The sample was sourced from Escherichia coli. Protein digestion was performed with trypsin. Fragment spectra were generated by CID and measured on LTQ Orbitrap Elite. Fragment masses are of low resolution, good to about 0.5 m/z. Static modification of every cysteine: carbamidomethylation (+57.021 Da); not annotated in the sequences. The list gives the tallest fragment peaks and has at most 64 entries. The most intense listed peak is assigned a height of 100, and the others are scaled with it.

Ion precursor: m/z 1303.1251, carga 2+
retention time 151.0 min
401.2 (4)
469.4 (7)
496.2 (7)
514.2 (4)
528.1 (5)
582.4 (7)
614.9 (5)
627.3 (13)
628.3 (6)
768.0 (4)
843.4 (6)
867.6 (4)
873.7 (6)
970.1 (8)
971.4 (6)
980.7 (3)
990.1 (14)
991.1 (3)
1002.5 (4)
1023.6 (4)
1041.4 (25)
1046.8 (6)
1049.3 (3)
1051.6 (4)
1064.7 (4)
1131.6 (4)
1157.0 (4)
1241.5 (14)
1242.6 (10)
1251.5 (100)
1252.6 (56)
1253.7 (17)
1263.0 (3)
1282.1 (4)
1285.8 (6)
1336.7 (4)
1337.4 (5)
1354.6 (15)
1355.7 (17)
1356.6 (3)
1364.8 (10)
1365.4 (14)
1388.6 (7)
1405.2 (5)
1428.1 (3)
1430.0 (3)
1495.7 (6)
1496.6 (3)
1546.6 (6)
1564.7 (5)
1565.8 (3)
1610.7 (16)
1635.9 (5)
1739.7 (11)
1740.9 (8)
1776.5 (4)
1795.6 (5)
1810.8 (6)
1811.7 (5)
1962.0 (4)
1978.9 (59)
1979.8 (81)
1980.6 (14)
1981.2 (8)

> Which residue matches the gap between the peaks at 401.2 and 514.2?
The gap is 113.0, which matches leucine or isoleucine (L/I), residue mass 113.1.

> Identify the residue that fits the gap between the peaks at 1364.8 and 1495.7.
That is a gap of 130.9, so it matches methionine (M) (residue mass 131.0).

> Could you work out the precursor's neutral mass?
It comes to 2604.236 Da, via (m/z − 1.00728) × 2.

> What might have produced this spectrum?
{"DGEVLLPAAEDMLPIACQMFAEGK": 0.99}

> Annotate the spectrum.
b4	401.2
b5-H2O	496.2
b5	514.2
b6	627.3
b6 13C	628.3
y18^2	990.1
y9	1041.4
b12	1241.5
b12 13C	1242.6
y11	1251.5
y11 13C	1252.6
b13-H2O	1336.7
b13	1354.6
y12	1364.8
y13	1495.7
y13 13C	1496.6
b15	1564.7
b15 13C	1565.8
y14	1610.7
b16	1635.9
y15	1739.7
y15 13C	1740.9
y16	1810.8
y16 13C	1811.7
y18	1978.9
y18 13C	1979.8